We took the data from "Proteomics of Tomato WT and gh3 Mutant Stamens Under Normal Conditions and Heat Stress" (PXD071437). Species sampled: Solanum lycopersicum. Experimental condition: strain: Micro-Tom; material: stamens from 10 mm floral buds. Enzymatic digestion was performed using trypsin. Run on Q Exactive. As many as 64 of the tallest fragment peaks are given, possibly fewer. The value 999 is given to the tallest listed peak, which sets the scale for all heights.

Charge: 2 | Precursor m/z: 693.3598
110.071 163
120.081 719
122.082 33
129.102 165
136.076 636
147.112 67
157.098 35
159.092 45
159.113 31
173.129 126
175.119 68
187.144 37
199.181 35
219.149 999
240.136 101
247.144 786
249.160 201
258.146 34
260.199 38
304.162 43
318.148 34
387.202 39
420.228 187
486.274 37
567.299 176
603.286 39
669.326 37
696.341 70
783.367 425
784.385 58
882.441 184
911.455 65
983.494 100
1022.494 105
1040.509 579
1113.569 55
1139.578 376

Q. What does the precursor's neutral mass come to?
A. First m/z − 1.00728, then × 2: 1384.705 Da.

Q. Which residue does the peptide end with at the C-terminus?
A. K, lysine.

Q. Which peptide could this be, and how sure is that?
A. VFVGTVSEFC[Carbamidomethyl]LK (secure)

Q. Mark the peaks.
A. a(2)+ at 219.15, b(2)+ at 247.14, imm(F) at 120.08, y(9)+ at 1040.51, y(6)+ at 783.37, y(10)+ at 1139.58, y(3)+ at 420.23, y(7)+ at 882.44, y(4)+ at 567.30, y(1)-H2O+ at 129.10, y(9)-H2O+ at 1022.49, int(VGT-H2O) at 240.14, y(8)+ at 983.49, y(5)+ at 696.34, y(1)+ at 147.11, y(2)+ at 260.20, b(5)-H2O+ at 486.27, int(VG) at 157.10, int(VGT) at 258.15